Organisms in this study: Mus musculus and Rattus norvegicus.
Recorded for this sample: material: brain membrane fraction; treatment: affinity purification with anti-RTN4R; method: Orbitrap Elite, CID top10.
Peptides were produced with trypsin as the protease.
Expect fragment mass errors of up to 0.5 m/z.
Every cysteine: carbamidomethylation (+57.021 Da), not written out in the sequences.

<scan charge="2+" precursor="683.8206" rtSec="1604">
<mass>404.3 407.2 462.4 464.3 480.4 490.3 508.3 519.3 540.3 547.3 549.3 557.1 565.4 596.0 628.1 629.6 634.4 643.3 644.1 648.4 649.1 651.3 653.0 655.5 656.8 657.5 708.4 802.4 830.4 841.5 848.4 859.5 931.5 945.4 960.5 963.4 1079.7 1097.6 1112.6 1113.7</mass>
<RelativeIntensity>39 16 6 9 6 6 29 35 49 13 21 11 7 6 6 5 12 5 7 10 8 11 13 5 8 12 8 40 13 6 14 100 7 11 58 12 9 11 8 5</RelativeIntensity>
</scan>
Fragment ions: 404.3 = y4 | 519.3 = y5 | 634.4 = y6 | 802.4 = y8 | 859.5 = y9 | 960.5 = y10 | 1097.6 = y11 | 549.3 = y11(2+) | 407.2 = b3 | 508.3 = b4 | 565.4 = b5 | 848.4 = b8 | 963.4 = b9 | 841.5 = y9-18 | 540.3 = y11-18(2+) | 490.3 = b4-18 | 547.3 = b5-18 | 830.4 = b8-18 | 945.4 = b9-18 | 480.4 = a4
Putative peptide: [Formyl]-LQHTGPADDGATR 0.85; alternatively none of these 0.15
PTMs: formylation on the N-terminus; Chemical formula: C55H87N19O22; Precursor mass error: -0.5 ppm; Bond coverage: 7 of 12; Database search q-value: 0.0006; Protein: Plakophilin-4 (Pkp4, Q68FH0); Measured neutral mass: 1365.627 Da